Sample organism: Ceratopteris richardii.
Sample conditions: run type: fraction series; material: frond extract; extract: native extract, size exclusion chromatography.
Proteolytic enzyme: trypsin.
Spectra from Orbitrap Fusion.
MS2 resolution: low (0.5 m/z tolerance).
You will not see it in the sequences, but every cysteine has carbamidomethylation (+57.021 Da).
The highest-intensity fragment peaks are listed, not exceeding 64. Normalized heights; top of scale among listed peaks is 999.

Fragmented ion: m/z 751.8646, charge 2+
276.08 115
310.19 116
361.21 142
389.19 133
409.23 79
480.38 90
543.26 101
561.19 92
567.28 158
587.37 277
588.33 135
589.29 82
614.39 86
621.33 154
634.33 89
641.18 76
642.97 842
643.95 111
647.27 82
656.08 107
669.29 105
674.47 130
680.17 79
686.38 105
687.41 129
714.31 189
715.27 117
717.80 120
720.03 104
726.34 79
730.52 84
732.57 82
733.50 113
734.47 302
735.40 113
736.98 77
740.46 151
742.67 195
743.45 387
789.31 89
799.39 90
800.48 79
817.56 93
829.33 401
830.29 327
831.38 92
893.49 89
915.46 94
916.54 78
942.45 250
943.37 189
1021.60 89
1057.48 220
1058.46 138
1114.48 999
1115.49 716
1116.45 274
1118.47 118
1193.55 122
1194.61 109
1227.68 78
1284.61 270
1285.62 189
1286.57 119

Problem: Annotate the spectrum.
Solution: 310.19: y2; 409.23: y3; 480.38: y4; 567.28: y5; 714.31: y6; 829.33: y7; 942.45: y8; 1057.48: y9; 1114.48: y10; 1227.68: y11; 614.39: y11++; 1284.61: y12; 642.97: y12++; 276.08: b3; 389.19: b4; 561.19: b6; 789.31: b8; 1193.55: b12; 543.26: b6-H2O; 361.21: a4; 742.67: parent-H2O++; 943.37: y8 iso1; 1058.46: y9 iso1; 1115.49: y10 iso1; 1194.61: b12 iso1; 1285.62: y12 iso1

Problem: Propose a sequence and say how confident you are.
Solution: SMGLGDLDFSAVYK
Confidence: very high

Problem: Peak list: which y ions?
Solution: y2, y3, y4, y5, y6, y7, y8, y9, y10, y11 and y12.

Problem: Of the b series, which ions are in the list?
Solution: b3, b4, b6, b8 and b12.

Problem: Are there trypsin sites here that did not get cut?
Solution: No missed cleavages.

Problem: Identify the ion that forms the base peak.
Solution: m/z 1114.48 = y10; the last 10 residues (GDLDFSAVYK), charge 1+.